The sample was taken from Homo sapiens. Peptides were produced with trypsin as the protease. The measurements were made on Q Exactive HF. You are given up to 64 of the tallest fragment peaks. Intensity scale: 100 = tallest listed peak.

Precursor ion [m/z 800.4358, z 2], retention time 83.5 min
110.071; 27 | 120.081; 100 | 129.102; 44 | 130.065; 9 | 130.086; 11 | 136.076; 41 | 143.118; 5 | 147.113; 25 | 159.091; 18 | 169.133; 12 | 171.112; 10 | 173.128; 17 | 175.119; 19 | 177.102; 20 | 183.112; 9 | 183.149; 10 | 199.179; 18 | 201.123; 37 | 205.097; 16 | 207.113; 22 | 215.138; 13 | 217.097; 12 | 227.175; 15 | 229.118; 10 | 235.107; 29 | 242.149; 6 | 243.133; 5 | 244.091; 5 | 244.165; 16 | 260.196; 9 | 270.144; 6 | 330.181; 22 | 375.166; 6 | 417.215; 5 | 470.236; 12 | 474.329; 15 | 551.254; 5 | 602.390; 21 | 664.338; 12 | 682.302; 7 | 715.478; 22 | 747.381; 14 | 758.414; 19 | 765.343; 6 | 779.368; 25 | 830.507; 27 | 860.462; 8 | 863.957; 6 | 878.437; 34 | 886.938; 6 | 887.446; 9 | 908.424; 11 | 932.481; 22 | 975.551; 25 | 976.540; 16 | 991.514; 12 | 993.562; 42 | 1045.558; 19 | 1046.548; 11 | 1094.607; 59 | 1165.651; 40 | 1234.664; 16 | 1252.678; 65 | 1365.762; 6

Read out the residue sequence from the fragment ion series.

Precursor: m/z 800.4358; charge: 2+; neutral mass: 1598.857 Da.

The y series goes from the C-terminus, and its starting value is water plus a proton (19.018):
y1 147.113: +128.095 = K
y2 260.196: +113.083 = L/I
y4 474.329: +214.133 = a gap that fits L/I + T (order open)
y? 602.390: +128.061 = a gap that fits Q, or A + G (order open)
y? 715.478: +113.088 = L/I
y? 830.507: +115.029 = D
y? 993.562: +163.055 = Y
y? 1094.607: +101.045 = T
y? 1165.651: +71.044 = A
y? 1252.678: +87.027 = S
y? 1365.762: +113.084 = L/I
Difference between MH+ and the last y ion: 234.10 = a gap that fits A + Y, or F + S, or H + P (order open)

From these steps alone: [234.10]LSATYDL[128.061][214.133]LK. L is written for L/I.

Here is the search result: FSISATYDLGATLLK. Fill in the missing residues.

234.10: FS, 234.100 by calculation
128.061: GA, 128.059 by calculation
214.133: TL, 214.132 by calculation
Total: 1598.856 Da calculated, 1598.857 Da from the precursor.

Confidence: 99%
Peak labels:
Imm-F 120.08
y1-H2O 129.10
y1-NH3 130.09
Imm-Y 136.08
int. LG-CO 143.12
y1 147.11
int. LG 171.11
int. SI-CO 173.13
int. SI-H2O 183.11
int. LL-CO 199.18
int. SI 201.12
a2 207.11
int. TL 215.14
b2-H2O 217.10
int. LL 227.18
int. DL 229.12
b2 235.11
int. LGA 242.15
y2 260.20
b3-H2O 330.18
b4-H2O 417.22
y4 474.33
y6 602.39
y7 715.48
y8 830.51
y9-H2O 975.55
y9-NH3 976.54
y9 993.56
y10 1094.61
y11 1165.65
y12-H2O 1234.66
y12 1252.68
y13 1365.76